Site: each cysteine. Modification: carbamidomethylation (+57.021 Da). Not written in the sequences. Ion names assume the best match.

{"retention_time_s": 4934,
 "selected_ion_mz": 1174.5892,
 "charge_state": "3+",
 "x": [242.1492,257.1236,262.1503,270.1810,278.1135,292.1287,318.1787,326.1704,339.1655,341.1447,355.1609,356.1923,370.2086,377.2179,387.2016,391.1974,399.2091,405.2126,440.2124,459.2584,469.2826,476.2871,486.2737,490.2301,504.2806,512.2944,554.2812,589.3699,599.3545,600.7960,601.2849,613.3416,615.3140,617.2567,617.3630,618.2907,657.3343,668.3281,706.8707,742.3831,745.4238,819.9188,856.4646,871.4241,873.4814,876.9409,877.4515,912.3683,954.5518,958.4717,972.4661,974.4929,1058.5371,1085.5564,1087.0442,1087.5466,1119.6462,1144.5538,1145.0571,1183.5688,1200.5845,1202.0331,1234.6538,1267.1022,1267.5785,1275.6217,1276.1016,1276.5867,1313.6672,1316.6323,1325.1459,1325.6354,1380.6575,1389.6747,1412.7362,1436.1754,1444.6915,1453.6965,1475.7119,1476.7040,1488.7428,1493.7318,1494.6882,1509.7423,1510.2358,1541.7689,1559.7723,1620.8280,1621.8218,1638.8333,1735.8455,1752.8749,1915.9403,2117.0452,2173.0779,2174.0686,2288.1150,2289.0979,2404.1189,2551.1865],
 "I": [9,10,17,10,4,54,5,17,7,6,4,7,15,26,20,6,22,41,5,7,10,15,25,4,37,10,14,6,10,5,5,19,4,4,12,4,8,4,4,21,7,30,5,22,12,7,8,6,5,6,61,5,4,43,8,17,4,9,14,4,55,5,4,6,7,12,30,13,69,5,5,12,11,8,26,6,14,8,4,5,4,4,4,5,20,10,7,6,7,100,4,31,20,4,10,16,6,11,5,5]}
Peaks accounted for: y2 at 262.1503 | y3 at 399.2091 | y4 at 512.2944 | y5 at 613.3416 | y6 at 742.3831 | y7 at 871.4241 | y8 at 972.4661 | y9 at 1085.5564 | y10 at 1200.5845 | y10^2+ at 600.7960 | y11 at 1313.6672 | y11^2+ at 657.3343 | y12 at 1412.7362 | y12^2+ at 706.8707 | y13 at 1541.7689 | y14 at 1638.8333 | y14^2+ at 819.9188 | y15 at 1752.8749 | y15^2+ at 876.9409 | y16 at 1915.9403 | y16^2+ at 958.4717 | y18^2+ at 1058.5371 | y19 at 2173.0779 | y19^2+ at 1087.0442 | y20 at 2288.1150 | y20^2+ at 1144.5538 | y23^2+ at 1325.1459 | y26^2+ at 1509.7423 | b3 at 292.1287 | b4 at 405.2126 | b5 at 504.2806 | b6 at 617.3630 | b7 at 745.4238 | b8 at 873.4814 | b11 at 1234.6538 | b14 at 1493.7318 | y14-18 at 1620.8280 | y15-17 at 1735.8455 | y23-17^2+ at 1316.6323 | y24-17^2+ at 1380.6575 | y25-17^2+ at 1444.6915 | b4-18 at 387.2016 | b5-18 at 486.2737 | b6-18 at 599.3545 | b13-17 at 1389.6747 | b14-18 at 1475.7119 | b14-17 at 1476.7040 | a4 at 377.2179 | a5 at 476.2871 | a6 at 589.3699 | int(IQ) at 242.1492 | int(QQ) at 257.1236 | int(GLV) at 270.1810 | int(YN) at 278.1135 | int(FGL) at 318.1787 | int(PEV) at 326.1704 | int(NPE) at 341.1447 | int(QQV) at 356.1923 | int(IQQ) at 370.2086 | int(IYN) at 391.1974 | int(NPEV) at 440.2124 | int(QVFD) at 490.2301 | int(PEVLD) at 554.2812 | y19^2+ M+1 at 1087.5466 | y20^2+ M+1 at 1145.0571 | y14-18 M+1 at 1621.8218 | y19 M+1 at 2174.0686
Leading candidate: SFGLVIQQVFDN(deam)GSIYNPEVLDITEETLHSR
P(correct): 99%
Modifications: deamidation on N12 | Molecular formula: C157H241N39O53 | Mass error: +2.7 ppm | From protein: Large ribosomal subunit protein uL10 (RPLP0, P05388) | Protein positions: 184-214 | Protein's organism: Homo sapiens | Precursor neutral mass: 3520.746 Da

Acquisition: In terms of species, the sample is from Homo sapiens. Sample details: strain: HCA2-hTert; material: primary fibroblasts; genotype: ATG7 knockout; treatment: heavy SILAC labeling (13C6 Arg, 13C6 Lys); time: 6 days of labeling; medium: SILAC MEM with 15% dialyzed FBS; setting: confluent quiescent culture. MS/MS fragmentation: HCD.